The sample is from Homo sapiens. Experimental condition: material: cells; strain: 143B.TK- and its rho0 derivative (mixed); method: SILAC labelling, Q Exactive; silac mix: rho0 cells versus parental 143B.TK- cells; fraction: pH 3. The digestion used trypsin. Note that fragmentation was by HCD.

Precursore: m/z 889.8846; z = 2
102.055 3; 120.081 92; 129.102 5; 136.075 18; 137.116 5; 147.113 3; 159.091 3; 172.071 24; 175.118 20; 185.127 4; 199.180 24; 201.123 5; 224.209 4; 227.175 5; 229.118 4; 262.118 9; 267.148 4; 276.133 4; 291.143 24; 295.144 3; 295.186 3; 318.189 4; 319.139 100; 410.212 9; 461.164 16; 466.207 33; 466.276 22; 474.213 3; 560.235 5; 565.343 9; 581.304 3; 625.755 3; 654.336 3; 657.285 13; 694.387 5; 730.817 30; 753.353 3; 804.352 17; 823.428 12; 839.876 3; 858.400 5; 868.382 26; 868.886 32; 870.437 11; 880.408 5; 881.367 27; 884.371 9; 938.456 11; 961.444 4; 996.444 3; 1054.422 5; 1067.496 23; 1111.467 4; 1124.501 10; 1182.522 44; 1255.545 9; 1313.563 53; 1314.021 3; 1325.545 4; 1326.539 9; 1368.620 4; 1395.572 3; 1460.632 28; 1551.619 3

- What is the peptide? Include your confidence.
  {"[Carbamyl]-GAFFMDEDEEVYKR": "99%"}

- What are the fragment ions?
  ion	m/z
immonium E	102.06
immonium F	120.08
immonium Y	136.08
b2+	172.07
y1+	175.12
int EV-CO	201.12
int EV	229.12
int FF-CO	267.15
a3+	291.14
int FF	295.14
b3+	319.14
b4+	466.21
y3+	466.28
y4+	565.34
y10++	657.29
y5+	694.39
y11++	730.82
y12++	804.35
y6+	823.43
y13++	839.88
parent-NH3++	881.37
y7+	938.46
y8+	1067.50
y9+	1182.52
y10+	1313.56
y11+	1460.63

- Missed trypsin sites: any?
  Missed cleavage count: 1; located after K13.

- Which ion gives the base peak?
  The ion at m/z 319.139 is b3+, corresponding to the first 3 residues (GAF), charge 1+.